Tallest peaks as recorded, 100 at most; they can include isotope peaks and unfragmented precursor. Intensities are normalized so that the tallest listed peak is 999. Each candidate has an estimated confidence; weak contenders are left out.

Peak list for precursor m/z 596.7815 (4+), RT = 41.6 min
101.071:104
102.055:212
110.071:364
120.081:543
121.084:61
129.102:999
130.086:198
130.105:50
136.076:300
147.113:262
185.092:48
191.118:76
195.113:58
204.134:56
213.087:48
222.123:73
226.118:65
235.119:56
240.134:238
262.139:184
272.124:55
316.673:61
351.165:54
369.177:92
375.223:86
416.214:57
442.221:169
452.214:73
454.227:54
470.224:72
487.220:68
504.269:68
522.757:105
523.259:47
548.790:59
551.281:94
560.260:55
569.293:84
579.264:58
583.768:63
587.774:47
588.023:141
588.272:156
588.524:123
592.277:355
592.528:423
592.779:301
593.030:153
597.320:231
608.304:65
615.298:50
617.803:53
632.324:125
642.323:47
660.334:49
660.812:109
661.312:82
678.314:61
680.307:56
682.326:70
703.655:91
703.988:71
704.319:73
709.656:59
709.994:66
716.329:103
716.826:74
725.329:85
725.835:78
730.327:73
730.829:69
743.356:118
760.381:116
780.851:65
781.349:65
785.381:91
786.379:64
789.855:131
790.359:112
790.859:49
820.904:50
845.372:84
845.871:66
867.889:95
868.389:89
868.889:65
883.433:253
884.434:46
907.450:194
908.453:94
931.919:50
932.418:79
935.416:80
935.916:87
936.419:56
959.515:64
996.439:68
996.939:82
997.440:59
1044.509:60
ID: EKEKYQEEFEHFQQELDK
Confidence: 99%
Mods: none | Elemental formula: C106H154N26O37 | Calculated monoisotopic mass: 2383.0968 Da | Intensity explained: 71% | Cleavages seen: 13 of 17 | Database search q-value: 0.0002 | Source protein: Protein ERGIC-53 (LMAN1, P49257) | Species: Homo sapiens | Observed mass: 2383.097 Da | Residues the ladder does not order: E1-K2, E3-K4, Y5-Q6, F9-E10
Annotated peaks:
  101.071 imm. Q
  102.055 a1
  110.071 imm. H
  120.081 imm. F
  121.084 imm. F M+1
  129.102 y1-H2O
  130.086 y1-NH3
  130.105 y1-H2O M+1
  136.076 imm. Y
  147.113 y1
  185.092 b3-H2O++
  240.134 b2-H2O
  262.139 y2
  369.177 b3-H2O
  375.223 y3
  454.227 y7++
  504.269 y4
  522.757 y8++
  523.259 y8++ M+1
  592.277 p-H2O++++
  592.528 p-NH3++++
  592.779 p-NH3++++ M+1
  593.030 p-NH3++++ M+2
  615.298 y5-NH3
  632.324 y5
  660.334 b5-H2O
  660.812 y10++
  661.312 y10++ M+1
  709.656 y16+++
  709.994 y16+++ M+1
  716.329 y11-H2O++
  716.826 y11-H2O++ M+1
  725.329 y11++
  725.835 y11++ M+1
  730.327 b11-H2O++
  730.829 b11-H2O++ M+1
  743.356 y6-NH3
  760.381 y6
  780.851 y12-H2O++
  781.349 y12-H2O++ M+1
  789.855 y12++
  790.359 y12++ M+1
  790.859 y12++ M+2
  845.372 y13-NH3++
  845.871 y13-NH3++ M+1
  867.889 b13-H2O++
  868.389 b13-H2O++ M+1
  868.889 b13-H2O++ M+2
  907.450 y7
  908.453 y7 M+1
  931.919 b14-H2O++
  932.418 b14-NH3++
  935.416 y14++
  935.916 y14++ M+1
  936.419 y14++ M+2
  996.439 b15-H2O++
  996.939 b15-H2O++ M+1
  997.440 b15-H2O++ M+2
  1044.509 y8

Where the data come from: The material is from Homo sapiens. Sample details: material: right atrium biopsy; clinical group: mitral valve regurgitation; fraction: 9. Proteins were subjected to digestion with trypsin. Recorded with HCD fragmentation (instrument: Q Exactive).